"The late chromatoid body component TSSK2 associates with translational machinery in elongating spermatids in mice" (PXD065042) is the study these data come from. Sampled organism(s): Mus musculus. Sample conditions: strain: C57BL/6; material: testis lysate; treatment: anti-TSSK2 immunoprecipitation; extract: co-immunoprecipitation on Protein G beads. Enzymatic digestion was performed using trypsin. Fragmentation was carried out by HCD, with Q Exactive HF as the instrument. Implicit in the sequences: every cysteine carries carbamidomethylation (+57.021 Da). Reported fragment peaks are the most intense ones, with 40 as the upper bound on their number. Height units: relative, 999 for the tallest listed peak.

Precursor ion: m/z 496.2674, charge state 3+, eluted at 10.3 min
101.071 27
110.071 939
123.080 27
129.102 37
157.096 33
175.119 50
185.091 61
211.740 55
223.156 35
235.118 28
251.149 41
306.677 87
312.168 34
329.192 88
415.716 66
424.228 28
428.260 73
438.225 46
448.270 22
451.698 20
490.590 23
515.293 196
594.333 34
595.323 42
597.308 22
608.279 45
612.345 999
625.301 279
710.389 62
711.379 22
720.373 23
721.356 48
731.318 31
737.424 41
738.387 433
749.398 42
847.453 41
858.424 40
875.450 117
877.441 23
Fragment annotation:
y1 175.119
y3 329.192
y4 428.260
y5 515.293
y6 612.345
y6(2+) 306.677
y7 749.398
b6 625.301
b7 738.387
b8 875.450
b8(2+) 438.225
y3-NH3 312.168
y6-H2O 594.333
y6-NH3 595.323
b6-NH3 608.279
b7-H2O 720.373
b7-NH3 721.356
b8-NH3 858.424
a1 101.071
a6 597.308
a7 710.389
a8 847.453
precursor-NH3(3+) 490.590
internal VG-CO 129.102
internal VG 157.096
internal PS 185.091
internal LH-CO 223.156
internal HP 235.118
internal LH 251.149
immonium H 110.071
Peptide candidates: {"QGRGPELHPSVGPR": 0.99}
PTMs: none; Elemental formula: C63H103N23O19; Precursor error: +0.2 ppm; Matched intensity: 92%; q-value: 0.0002; Species: Mus musculus; Stretches of unproven order: Q1-E6, G12-P13